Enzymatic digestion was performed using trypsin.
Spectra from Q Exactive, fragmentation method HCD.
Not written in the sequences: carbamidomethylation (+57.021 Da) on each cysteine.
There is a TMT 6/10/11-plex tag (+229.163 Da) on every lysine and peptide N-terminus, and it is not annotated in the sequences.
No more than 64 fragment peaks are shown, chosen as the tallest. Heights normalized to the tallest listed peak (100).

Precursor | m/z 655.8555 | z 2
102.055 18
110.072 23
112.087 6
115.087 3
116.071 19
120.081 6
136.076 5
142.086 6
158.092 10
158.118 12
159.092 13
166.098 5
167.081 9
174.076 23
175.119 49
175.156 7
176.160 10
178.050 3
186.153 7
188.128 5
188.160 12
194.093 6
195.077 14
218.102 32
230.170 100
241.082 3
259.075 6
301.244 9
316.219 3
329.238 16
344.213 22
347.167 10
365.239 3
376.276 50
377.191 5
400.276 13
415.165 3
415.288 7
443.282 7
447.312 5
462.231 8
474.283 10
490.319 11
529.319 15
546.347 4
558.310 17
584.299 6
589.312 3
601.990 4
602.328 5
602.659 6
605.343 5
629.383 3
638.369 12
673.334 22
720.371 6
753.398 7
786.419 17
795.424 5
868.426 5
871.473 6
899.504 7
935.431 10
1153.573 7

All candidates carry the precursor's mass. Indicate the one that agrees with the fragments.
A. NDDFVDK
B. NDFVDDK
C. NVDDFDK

The answer is C, NVDDFDK.

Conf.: secure, 98%
Annotated peaks: 120.081 is imm. F, 230.170 is whole tag, 316.219 is a1, 344.213 is b1, 376.276 is y1, 415.288 is a2, 443.282 is b2, 558.310 is b3, 638.369 is y3, 673.334 is b4, 753.398 is y4, 868.426 is y5, 935.431 is b6